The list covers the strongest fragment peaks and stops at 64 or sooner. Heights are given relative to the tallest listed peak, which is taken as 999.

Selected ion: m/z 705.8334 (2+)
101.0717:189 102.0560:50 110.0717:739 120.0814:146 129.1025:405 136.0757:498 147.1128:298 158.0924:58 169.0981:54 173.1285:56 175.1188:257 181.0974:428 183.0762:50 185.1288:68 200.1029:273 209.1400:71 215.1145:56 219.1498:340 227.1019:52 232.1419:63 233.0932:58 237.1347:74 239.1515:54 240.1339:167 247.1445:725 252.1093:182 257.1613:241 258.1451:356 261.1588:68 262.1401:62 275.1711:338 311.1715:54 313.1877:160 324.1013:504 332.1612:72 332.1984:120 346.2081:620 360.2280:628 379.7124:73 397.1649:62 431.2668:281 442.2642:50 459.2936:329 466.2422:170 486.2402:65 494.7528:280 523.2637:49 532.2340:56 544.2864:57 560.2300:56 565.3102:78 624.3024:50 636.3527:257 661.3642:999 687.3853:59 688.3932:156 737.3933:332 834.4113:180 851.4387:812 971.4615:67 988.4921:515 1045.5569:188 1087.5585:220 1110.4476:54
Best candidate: YC[+57.0215]VHNTAVAYGR - 99%
Precursor mass error: +0.9 ppm
Matched intensity: 38%
Neutral mass: 1409.652 Da
Peak assignments: 110.0717 H immonium, 136.0757 Y immonium, 158.0924 y1-17, 175.1188 y1, 215.1145 y2-17, 232.1419 y2, 324.1013 b2, 397.1649 internal C[+57.0215]VH, 466.2422 y4, 486.2402 y9-17(2+), 494.7528 y9(2+), 532.2340 a4, 544.2864 y10(2+), 560.2300 b4, 565.3102 y5, 624.3024 y11(2+), 636.3527 y6, 737.3933 y7, 834.4113 y8-17, 851.4387 y8, 988.4921 y9, 1087.5585 y10

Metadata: The peptides come from proteins digested with trypsin. Acquired on Q Exactive HF with HCD.